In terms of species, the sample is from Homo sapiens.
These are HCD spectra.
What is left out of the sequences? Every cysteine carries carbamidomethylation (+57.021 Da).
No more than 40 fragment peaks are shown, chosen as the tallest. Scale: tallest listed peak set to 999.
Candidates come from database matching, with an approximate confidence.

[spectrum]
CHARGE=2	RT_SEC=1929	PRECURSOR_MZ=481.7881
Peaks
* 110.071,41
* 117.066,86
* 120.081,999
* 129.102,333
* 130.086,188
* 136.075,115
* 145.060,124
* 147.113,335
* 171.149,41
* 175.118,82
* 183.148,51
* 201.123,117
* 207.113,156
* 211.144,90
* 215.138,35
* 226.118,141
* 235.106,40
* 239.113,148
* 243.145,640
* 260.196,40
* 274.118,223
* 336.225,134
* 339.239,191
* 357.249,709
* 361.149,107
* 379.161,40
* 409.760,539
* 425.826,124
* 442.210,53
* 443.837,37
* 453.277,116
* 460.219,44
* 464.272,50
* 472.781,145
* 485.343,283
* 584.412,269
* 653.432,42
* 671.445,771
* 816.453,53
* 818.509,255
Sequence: GSFSVKPLK (firm, 99%)
Monoisotopic mass: 961.5597 Da
Precursor error: +2.1 ppm
Backbone bonds with an ion: 8 of 8
Protein: E3 ubiquitin-protein ligase MGRN1 (MGRN1, O60291)
Residues: 230-238
Observed mass: 961.562 Da
Stretches of unproven order: none
Peak assignments: a2+ (117.066), imm(F) (120.081), y1-H2O+ (129.102), y1-NH3+ (130.086), b2+ (145.060), y1+ (147.113), PL-CO internal (183.148), SF-CO internal (207.113), PL internal (211.144), SF internal (235.106), y2+ (260.196), b3-H2O+ (274.118), y6++ (336.225), y3-H2O+ (339.239), y3+ (357.249), b4-H2O+ (361.149), b4+ (379.161), y7++ (409.760), y8++ (453.277), b5-H2O+ (460.219), precursor-H2O++ (472.781), y4+ (485.343), y5+ (584.412), y6-H2O+ (653.432), y6+ (671.445), b8+ (816.453), y7+ (818.509)